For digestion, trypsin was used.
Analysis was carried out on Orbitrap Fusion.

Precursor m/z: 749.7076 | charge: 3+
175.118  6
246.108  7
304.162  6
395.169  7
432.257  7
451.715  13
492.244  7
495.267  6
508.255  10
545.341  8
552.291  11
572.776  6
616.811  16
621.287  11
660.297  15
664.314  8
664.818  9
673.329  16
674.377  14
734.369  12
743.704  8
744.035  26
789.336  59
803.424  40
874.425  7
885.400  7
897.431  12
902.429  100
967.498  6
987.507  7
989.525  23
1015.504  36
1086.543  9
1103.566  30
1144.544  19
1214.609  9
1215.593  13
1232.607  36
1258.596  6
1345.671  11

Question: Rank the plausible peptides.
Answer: RAESTDELIENSVEELKER
Probability: 99%
Runners-up: none

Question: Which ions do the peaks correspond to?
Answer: {"175.118": "y1", "304.162": "y2", "432.257": "y3", "545.341": "y4", "674.377": "y5", "803.424": "y6", "989.525": "y8", "495.267": "y8 2+", "1103.566": "y9", "552.291": "y9 2+", "1232.607": "y10", "616.811": "y10 2+", "1345.671": "y11", "660.297": "b6", "789.336": "b7", "395.169": "b7 2+", "902.429": "b8", "451.715": "b8 2+", "1015.504": "b9", "508.255": "b9 2+", "1144.544": "b10", "572.776": "b10 2+", "1258.596": "b11", "1086.543": "y9-NH3", "1214.609": "y10-H2O", "1215.593": "y10-NH3", "885.400": "b8-NH3", "621.287": "b11-NH3 2+", "664.314": "b12-H2O 2+", "874.425": "a8", "987.507": "a9", "743.704": "precursor-H2O 3+", "744.035": "precursor-NH3 3+", "664.818": "b12-H2O 2+ M+1"}

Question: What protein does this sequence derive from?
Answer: Pyruvate kinase (pyk, A0ABV1D8B3, Enterocloster hominis), residues 423 to 441.